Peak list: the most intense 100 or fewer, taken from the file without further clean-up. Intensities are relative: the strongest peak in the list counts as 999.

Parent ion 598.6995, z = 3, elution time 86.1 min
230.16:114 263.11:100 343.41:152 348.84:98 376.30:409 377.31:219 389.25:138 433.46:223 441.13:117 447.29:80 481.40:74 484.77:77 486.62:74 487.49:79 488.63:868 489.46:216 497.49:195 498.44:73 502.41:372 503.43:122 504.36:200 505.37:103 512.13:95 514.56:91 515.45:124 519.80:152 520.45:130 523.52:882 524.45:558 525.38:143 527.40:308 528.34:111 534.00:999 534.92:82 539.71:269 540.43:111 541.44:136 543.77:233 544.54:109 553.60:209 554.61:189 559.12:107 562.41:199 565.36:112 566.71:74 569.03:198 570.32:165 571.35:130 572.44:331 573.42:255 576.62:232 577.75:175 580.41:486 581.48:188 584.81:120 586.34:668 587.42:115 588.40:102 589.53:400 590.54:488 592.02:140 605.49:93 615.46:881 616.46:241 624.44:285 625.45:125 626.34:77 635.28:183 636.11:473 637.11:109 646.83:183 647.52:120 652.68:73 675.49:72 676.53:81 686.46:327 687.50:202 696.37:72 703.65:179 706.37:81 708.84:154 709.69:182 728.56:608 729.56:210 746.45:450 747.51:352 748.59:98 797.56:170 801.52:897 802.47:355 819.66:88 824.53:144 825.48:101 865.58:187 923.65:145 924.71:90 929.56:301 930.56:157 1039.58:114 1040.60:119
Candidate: [TMT6plex]-FPVIDQHLLLITR
Estimated confidence: 0.99
Theoretical neutral mass: 1793.0766 Da | Precursor error: +0.0 ppm | Matched intensity: 32% | Backbone bonds with an ion: 8 of 12 | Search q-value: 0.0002 | From protein: 5',5'''-P-1,P-4-tetraphosphate phosphorylase II-like (Synpcc7942_1600, Q31MT9) | Organism: Synechococcus elongatus | Order not shown by the fragments: P2-I4, I11-R13
Matched peaks: 389.25 y3 | 433.46 y7++ | 497.49 y8++ | 502.41 y4 | 503.43 y4 13C | 534.00 b7++ | 590.54 b8++ | 615.46 y5 | 616.46 y5 13C | 646.83 b9++ | 686.46 b4 | 703.65 b10++ | 709.69 y12++ | 728.56 y6 | 729.56 y6 13C | 801.52 b5 | 802.47 b5 13C | 865.58 y7 | 929.56 b6 | 930.56 b6 13C

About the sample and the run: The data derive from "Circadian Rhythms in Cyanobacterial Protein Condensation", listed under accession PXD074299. Taxonomy: Synechococcus elongatus PCC 7942 = FACHB-805. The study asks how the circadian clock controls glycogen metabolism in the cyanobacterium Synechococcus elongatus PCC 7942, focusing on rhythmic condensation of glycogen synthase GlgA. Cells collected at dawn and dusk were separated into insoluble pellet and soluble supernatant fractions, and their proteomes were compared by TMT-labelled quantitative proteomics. Peptides were produced with trypsin as the protease. Measured on Orbitrap Fusion Lumos (CID). Fragments were measured at unit resolution, so match them within 0.5 m/z.